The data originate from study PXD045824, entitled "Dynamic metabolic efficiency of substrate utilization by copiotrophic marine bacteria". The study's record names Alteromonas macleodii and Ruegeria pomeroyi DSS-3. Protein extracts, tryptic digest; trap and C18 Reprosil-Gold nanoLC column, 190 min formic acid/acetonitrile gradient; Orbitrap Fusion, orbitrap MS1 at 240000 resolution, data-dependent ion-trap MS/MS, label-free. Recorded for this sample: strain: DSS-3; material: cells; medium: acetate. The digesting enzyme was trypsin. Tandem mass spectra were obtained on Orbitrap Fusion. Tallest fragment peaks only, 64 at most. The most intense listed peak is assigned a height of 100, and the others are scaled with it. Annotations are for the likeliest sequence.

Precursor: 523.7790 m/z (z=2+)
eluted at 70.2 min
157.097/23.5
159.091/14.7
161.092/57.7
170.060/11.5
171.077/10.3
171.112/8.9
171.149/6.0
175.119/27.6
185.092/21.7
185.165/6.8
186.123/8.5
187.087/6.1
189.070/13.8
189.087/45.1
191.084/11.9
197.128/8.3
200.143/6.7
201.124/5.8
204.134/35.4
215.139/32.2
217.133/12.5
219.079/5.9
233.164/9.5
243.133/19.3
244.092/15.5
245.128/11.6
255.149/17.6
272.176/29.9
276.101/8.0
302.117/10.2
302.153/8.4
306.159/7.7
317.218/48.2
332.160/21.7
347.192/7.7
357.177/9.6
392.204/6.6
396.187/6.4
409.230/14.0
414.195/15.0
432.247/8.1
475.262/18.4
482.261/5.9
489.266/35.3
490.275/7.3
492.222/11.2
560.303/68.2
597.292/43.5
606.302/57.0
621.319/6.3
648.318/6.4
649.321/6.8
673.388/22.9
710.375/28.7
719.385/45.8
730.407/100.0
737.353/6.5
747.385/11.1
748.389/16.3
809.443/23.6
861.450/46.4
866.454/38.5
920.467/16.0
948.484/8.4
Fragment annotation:
347.192 y(3) +AEK
648.318 y(6) +TAE
747.385 y(7) +V
272.176 a(2)
159.091 imm(W)
Putative peptide: WIVTAEAEK
Chance of being right: 0.90
Chemical formula: C48H75N11O15
Calculated mass: 1045.5444 Da
Precursor error: -0.9 ppm
Share of listed intensity explained: 5%
Backbone bonds with an ion: 3 of 8
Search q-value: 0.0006
Precursor neutral mass: 1045.543 Da
Residues whose order the peaks leave open: W1-I2, T4-E6, A7-K9